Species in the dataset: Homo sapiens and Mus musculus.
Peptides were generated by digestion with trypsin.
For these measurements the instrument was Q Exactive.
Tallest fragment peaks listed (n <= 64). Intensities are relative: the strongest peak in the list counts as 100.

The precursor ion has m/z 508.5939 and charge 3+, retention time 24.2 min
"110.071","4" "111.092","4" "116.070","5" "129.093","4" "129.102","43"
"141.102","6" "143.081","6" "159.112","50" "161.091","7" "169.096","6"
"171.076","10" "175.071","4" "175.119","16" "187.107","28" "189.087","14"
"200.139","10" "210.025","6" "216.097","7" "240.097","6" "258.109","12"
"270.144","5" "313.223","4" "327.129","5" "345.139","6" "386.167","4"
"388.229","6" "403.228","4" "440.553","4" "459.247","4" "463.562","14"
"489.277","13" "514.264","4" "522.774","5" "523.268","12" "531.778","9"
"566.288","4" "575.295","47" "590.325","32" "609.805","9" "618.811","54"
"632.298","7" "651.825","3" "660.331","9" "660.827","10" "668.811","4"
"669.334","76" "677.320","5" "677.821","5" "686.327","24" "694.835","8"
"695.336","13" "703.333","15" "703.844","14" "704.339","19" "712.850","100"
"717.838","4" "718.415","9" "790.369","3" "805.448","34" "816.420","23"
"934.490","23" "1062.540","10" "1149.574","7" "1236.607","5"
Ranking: {"VSTSSQESKTTNVR": "near certain, 99%"}
Precursor error: +0.8 ppm
Matched intensity: 75%
Species: Homo sapiens
Marked peaks:
"110.071","4" [unknown] "111.092","4" [unknown] "116.070","5" [unknown] "129.093","4" [unknown] "129.102","43" [unknown]
"141.102","6" [unknown] "143.081","6" [unknown] "159.112","50" [a2] "161.091","7" [ST-CO internal] "169.096","6" [b2-H2O]
"171.076","10" [ST-H2O internal] "175.071","4" [SS internal] "175.119","16" [y1] "187.107","28" [b2] "189.087","14" [ST internal]
"200.139","10" [unknown] "210.025","6" [unknown] "216.097","7" [SQ internal] "240.097","6" [QE-H2O internal] "258.109","12" [QE internal]
"270.144","5" [b3-H2O] "313.223","4" [unknown] "327.129","5" [SQE-H2O internal] "345.139","6" [SQE internal] "386.167","4" [unknown]
"388.229","6" [y3] "403.228","4" [y7 2+] "440.553","4" [unknown] "459.247","4" [unknown] "463.562","14" [unknown]
"489.277","13" [y4] "514.264","4" [unknown] "522.774","5" [y9-H2O 2+] "523.268","12" [y9-NH3 2+] "531.778","9" [y9 2+]
"566.288","4" [y10-H2O 2+] "575.295","47" [y10 2+] "590.325","32" [y5] "609.805","9" [y11-H2O 2+] "618.811","54" [y11 2+]
"632.298","7" [unknown] "651.825","3" [unknown] "660.331","9" [y12-H2O 2+] "660.827","10" [y12-NH3 2+] "668.811","4" [unknown]
"669.334","76" [y12 2+] "677.320","5" [unknown] "677.821","5" [unknown] "686.327","24" [unknown] "694.835","8" [unknown]
"695.336","13" [unknown] "703.333","15" [unknown] "703.844","14" [y13-H2O 2+] "704.339","19" [y13-NH3 2+] "712.850","100" [y13 2+]
"717.838","4" [unknown] "718.415","9" [y6] "790.369","3" [unknown] "805.448","34" [y7] "816.420","23" [unknown]
"934.490","23" [y8] "1062.540","10" [y9] "1149.574","7" [y10] "1236.607","5" [y11]